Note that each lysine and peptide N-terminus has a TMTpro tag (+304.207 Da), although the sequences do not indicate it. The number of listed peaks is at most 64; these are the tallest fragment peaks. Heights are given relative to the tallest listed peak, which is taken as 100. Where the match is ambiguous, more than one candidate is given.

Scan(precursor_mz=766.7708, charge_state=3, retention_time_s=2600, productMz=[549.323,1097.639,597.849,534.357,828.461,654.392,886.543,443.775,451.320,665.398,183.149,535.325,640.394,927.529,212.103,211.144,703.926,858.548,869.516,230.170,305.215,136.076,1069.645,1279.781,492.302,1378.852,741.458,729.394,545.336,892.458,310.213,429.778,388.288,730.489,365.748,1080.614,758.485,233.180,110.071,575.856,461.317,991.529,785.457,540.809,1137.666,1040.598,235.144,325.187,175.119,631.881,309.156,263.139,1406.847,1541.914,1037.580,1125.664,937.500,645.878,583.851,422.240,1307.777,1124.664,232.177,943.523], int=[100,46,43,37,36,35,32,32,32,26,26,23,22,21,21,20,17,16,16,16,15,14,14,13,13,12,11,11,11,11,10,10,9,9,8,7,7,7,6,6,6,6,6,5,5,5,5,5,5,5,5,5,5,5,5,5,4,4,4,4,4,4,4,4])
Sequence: RTPVQPNPIVYMM(ox)K
Match probability: 50%
Next best: RTPVQPNPIVYM(ox)MK (50%)
The doubt is over which residue is modified.
Protein match: NADH dehydrogenase [ubiquinone] 1 beta subcomplex subunit 10 (NDUFB10, O96000) | Precursor neutral mass: 2297.291 Da
Fragment assignments (top candidate): 451.32: y1 | 729.39: y3 | 892.46: y4 | 991.53: y5 | 461.32: b1 | 758.49: b4 | 886.54: b5 | 443.78: b5++ | 492.30: b6++ | 1097.64: b7 | 549.32: b7++ | 597.85: b8++ | 1307.78: b9 | 654.39: b9++ | 1406.85: b10 | 703.93: b10++ | 785.46: b11++ | 534.36: y2-CH4SO | 665.40: y3-CH4SO | 828.46: y4-CH4SO | 927.53: y5-CH4SO | 1137.67: y7-CH4SO | 545.34: b2-NH3 | 741.46: b4-NH3 | 869.52: b5-NH3 | 1080.61: b7-NH3 | 540.81: b7-NH3++ | 645.88: b9-NH3++ | 730.49: a4 | 858.55: a5 | 1069.65: a7 | 1279.78: a9 | 1378.85: a10 | 183.15: int. PI-CO | 211.14: int. PI | 212.10: int. PN | 235.14: int. VY-CO | 263.14: int. VY | 309.16: int. PNP | 310.21: int. PIV | 325.19: int. PVQ | 422.24: int. PVQP | 136.08: immonium Y | 305.22: cleaved tag

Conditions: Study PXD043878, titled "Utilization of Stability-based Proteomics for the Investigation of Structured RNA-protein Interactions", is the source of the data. Source species: Homo sapiens. Sample details: strain: LNCaP; material: nuclear lysate. Proteolytic enzyme: trypsin. Tandem mass spectra were obtained on Orbitrap Exploris 480 by means of HCD fragmentation.